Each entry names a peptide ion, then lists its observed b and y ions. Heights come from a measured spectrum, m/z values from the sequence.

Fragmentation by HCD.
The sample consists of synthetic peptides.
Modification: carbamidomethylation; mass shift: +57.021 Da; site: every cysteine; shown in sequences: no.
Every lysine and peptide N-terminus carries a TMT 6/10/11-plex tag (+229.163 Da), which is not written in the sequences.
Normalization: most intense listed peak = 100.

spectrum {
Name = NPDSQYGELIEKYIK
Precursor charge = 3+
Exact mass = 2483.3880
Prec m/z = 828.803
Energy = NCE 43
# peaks
344.213[100] = b1+
376.276[61] = y1+
441.266[8] = b2+
489.360[27] = y2+
505.344[8] = y4++
556.293[46] = b3+
569.865[5] = y5++
626.407[6] = y6++
643.325[13] = b4+
652.423[26] = y3+
682.950[5] = y7++
771.383[25] = b5+
857.513[3] = y10++
916.993[4] = b12++
934.447[5] = b6+
991.468[7] = b7+
1009.681[6] = y4+
1071.098[3] = y14++
1120.511[12] = b8+
1138.724[6] = y5+
1233.595[4] = b9+
1251.808[3] = y6+
}

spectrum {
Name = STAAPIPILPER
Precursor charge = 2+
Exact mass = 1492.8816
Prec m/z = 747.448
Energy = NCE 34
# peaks
175.119[47] = y1+
317.202[33] = b1+
362.721[2] = y6++
401.214[31] = y3+
418.250[27] = b2+
419.263[2] = y7++
489.287[57] = b3+
514.298[10] = y4+
560.324[100] = b4+
627.382[2] = y5+
657.377[10] = b5+
724.435[46] = y6+
770.461[82] = b6+
867.514[2] = b7+
934.572[76] = y8+
980.598[21] = b8+
1005.609[24] = y9+
1076.646[19] = y10+
1093.682[24] = b9+
1177.694[18] = y11+
1319.777[8] = b11+
}

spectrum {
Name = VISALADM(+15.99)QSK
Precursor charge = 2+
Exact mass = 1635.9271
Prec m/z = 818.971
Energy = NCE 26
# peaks
329.239[87] = b1+
376.276[26] = y1+
442.323[72] = b2+
463.308[25] = y2+
529.355[34] = b3+
591.366[14] = y3+
600.392[46] = b4+
654.855[8] = y10++
713.476[61] = b5+
738.402[82] = y4+
784.513[42] = b6+
853.429[32] = y5+
899.540[100] = b7+
924.466[46] = y6+
1037.550[27] = y7+
1195.619[47] = y9+
1261.666[10] = b10+
1308.703[45] = y10+
}

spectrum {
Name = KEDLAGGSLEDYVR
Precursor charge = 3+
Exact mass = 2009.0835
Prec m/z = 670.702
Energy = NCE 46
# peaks
175.119[50] = y1+
274.187[7] = y2+
294.218[2] = b1++
358.739[8] = b2++
416.252[100] = b3++
437.251[49] = y3+
472.794[11] = b4++
508.313[10] = b5++
536.824[9] = b6++
552.278[10] = y4+
565.335[19] = b7++
587.428[2] = b1+
608.851[16] = b8++
665.393[2] = b9++
681.320[4] = y5+
716.471[2] = b2+
729.914[1] = b10++
787.427[5] = b11++
794.404[2] = y6+
831.498[12] = b3+
881.436[2] = y7+
938.458[2] = y8+
995.479[7] = y9+
1015.619[2] = b5+
1066.516[6] = y10+
1072.640[1] = b6+
1129.662[2] = b7+
1179.600[9] = y11+
1216.694[1] = b8+
1294.627[1] = y12+
}

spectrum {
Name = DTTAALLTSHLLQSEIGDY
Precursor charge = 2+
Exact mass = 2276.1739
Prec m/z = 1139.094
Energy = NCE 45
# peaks
182.081[3] = y1+
297.108[1] = y2+
345.197[21] = b1+
446.245[8] = b2+
547.292[16] = b3+
618.330[42] = b4+
620.840[6] = b10++
677.382[4] = b11++
689.367[100] = b5+
797.954[1] = b13++
802.451[82] = b6+
915.535[29] = b7+
1016.583[12] = b8+
1103.615[7] = b9+
}

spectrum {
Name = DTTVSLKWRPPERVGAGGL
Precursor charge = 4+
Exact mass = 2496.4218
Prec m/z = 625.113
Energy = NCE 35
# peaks
132.102[50] = y1+
189.123[25] = y2+
345.197[25] = b1+
476.764[25] = y10++
515.977[100] = b9+++
547.292[25] = b3+
602.371[50] = b7++
952.521[50] = y10+
}

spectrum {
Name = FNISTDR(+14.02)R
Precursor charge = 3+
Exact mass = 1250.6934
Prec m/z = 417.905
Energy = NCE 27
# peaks
173.121[100] = y2++
175.119[9] = y1+
230.635[3] = y3++
281.159[3] = y4++
324.675[3] = y5++
345.236[3] = y2+
377.239[4] = b1+
381.217[2] = y6++
438.238[3] = y7++
460.263[1] = y3+
491.282[25] = b2+
539.298[6] = b7++
561.310[2] = y4+
604.366[6] = b3+
648.342[2] = y5+
691.398[1] = b4+
907.472[14] = b6+
}

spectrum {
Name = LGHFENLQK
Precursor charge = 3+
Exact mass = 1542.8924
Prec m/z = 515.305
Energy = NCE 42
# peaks
269.171[46] = b3++
342.705[15] = b4++
343.254[15] = b1+
376.276[91] = y1+
400.276[72] = b2+
407.226[22] = b5++
464.248[13] = b6++
504.334[39] = y2+
520.790[3] = b7++
537.335[100] = b3+
617.418[16] = y3+
684.403[5] = b4+
731.461[11] = y4+
813.446[4] = b5+
860.504[4] = y5+
927.489[5] = b6+
}

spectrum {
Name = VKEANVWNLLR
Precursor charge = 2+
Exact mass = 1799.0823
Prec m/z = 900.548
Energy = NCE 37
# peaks
175.119[65] = y1+
329.239[29] = b1+
401.287[8] = y3+
500.813[25] = b5++
515.330[7] = y4+
550.347[41] = b6++
643.387[32] = b7++
686.497[17] = b2+
700.409[100] = b8++
701.409[18] = y5+
736.433[19] = y10++
756.951[51] = b9++
813.493[25] = b10++
815.539[16] = b3+
886.576[10] = b4+
914.521[9] = y7+
985.558[29] = y8+
1000.619[21] = b5+
1099.688[25] = b6+
1114.600[20] = y9+
1285.767[12] = b7+
1399.810[19] = b8+
1471.858[23] = y10+
1512.894[8] = b9+
1625.978[26] = b10+
}

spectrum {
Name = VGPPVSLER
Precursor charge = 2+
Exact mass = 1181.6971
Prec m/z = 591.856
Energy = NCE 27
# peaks
175.119[100] = y1+
304.162[4] = y2+
329.239[97] = b1+
386.260[51] = b2+
483.313[5] = b3+
504.278[4] = y4+
679.434[23] = b5+
700.399[5] = y6+
766.466[18] = b6+
797.452[24] = y7+
854.473[72] = y8+
879.550[11] = b7+
1008.593[37] = b8+
}

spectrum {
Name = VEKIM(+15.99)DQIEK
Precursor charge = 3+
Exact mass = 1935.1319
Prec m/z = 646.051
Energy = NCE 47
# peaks
329.239[71] = b1+
376.276[100] = y1+
408.273[40] = b3++
458.281[71] = b2+
464.815[17] = b4++
505.318[63] = y2+
595.846[2] = b6++
618.402[23] = y3+
746.461[30] = y4+
815.539[10] = b3+
861.488[11] = y5+
1560.871[2] = b9+
}

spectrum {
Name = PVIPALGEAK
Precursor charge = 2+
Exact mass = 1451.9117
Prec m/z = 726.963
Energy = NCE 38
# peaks
327.223[3] = b1+
376.276[27] = y1+
426.291[100] = b2+
447.313[21] = y2+
457.779[3] = y7++
539.375[84] = b3+
576.355[5] = y3+
633.377[20] = y4+
636.428[1] = b4+
707.465[7] = b5+
746.461[11] = y5+
817.498[7] = y6+
820.549[5] = b6+
877.571[2] = b7+
914.551[96] = y7+
1006.613[3] = b8+
1027.635[10] = y8+
1077.651[2] = b9+
1126.703[2] = y9+
}

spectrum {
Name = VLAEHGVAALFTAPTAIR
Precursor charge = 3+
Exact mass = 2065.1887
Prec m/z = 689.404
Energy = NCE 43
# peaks
175.119[12] = y1+
288.203[1] = y2+
329.239[8] = b1+
359.240[2] = y3+
390.234[68] = b5++
418.745[100] = b6++
442.323[10] = b2+
460.288[1] = y4+
468.279[20] = b7++
503.798[19] = b8++
513.360[16] = b3+
539.316[6] = b9++
557.341[8] = y5+
628.378[5] = y6+
642.402[46] = b4+
729.425[7] = y7+
779.461[2] = b5+
836.483[2] = b6+
876.494[8] = y8+
989.578[4] = y9+
1060.615[4] = y10+
1131.652[5] = y11+
1287.742[1] = y13+
}